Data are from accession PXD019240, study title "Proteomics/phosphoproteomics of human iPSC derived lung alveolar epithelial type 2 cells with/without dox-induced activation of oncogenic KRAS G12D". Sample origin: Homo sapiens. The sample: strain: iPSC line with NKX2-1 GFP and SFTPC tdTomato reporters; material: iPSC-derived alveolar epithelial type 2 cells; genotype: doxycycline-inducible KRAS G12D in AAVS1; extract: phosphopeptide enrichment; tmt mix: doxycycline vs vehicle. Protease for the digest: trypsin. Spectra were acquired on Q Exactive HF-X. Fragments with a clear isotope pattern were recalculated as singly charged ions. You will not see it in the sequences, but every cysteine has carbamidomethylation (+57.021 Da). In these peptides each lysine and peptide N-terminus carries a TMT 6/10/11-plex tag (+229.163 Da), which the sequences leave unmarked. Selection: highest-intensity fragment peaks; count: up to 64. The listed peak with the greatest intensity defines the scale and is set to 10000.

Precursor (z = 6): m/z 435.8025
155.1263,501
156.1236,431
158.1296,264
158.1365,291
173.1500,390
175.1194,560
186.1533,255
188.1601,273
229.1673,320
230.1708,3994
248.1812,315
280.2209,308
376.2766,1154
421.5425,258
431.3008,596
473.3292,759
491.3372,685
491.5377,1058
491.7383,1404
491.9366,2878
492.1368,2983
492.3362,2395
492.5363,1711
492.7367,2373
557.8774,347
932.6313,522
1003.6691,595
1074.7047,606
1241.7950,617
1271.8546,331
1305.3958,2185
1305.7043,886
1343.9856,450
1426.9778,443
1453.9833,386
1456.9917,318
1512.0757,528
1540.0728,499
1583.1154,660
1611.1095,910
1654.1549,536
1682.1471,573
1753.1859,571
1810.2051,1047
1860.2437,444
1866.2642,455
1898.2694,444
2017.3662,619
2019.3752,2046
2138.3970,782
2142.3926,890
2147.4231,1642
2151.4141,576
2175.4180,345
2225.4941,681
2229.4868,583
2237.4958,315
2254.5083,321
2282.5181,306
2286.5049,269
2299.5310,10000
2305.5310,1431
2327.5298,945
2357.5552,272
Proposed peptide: AKAPKPKAAKPK (90%)
Modifications: only the fixed ones
Calculated monoisotopic mass: 2608.7697 Da
Cleavages seen: 3 of 11
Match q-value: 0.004
Source protein: Histone H1.3 (H1-3, P16402)
Residues: 193-204
Organism: Homo sapiens
Measured neutral mass: 2608.771 Da
Residues the ladder does not order: A1-K5, P6-K10
Assignments: y1 at 376.2766, y2 at 473.3292, y7 at 1426.9778, y9-NH3^2 at 932.6313, precursor^2 at 1305.3958, cleaved tag at 230.1708